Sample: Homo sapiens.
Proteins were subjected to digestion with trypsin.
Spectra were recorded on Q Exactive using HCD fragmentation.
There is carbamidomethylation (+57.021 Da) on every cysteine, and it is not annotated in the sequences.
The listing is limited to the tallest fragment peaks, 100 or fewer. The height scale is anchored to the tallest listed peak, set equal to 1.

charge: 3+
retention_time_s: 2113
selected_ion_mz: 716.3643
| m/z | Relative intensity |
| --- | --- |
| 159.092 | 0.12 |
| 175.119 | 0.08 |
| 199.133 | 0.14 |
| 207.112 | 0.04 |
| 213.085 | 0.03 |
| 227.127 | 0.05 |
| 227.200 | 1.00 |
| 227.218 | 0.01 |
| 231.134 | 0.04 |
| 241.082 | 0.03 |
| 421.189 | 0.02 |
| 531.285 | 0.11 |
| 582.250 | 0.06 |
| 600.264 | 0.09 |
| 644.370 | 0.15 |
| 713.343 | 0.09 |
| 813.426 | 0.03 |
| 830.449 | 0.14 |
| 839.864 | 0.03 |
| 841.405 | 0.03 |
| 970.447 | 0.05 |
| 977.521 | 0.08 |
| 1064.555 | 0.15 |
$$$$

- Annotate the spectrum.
  159.09 is Imm-W; 175.12 is y1; 213.09 is b2; 421.19 is internal SFW; 531.29 is y4; 582.25 is b7-H2O; 600.26 is b7; 644.37 is y5; 713.34 is b8; 813.43 is y6-NH3; 830.45 is y6; 841.41 is b9; 970.45 is b10; 977.52 is y7; 1064.56 is y8

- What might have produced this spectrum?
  {"DPASGTALQEISFWLNLER": "very strong, 99%"}

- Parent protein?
  Cytoplasmic dynein 1 heavy chain 1 (DYNC1H1, Q14204), residues 265 to 283.

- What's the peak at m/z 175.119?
  m/z 175.119, ion y1, the last residue (R), charge 1+.

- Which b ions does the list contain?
  b2, b7, b8, b9 and b10.

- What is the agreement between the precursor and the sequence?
  The m/z should be 716.3638 in theory, so the error is +0.7 ppm.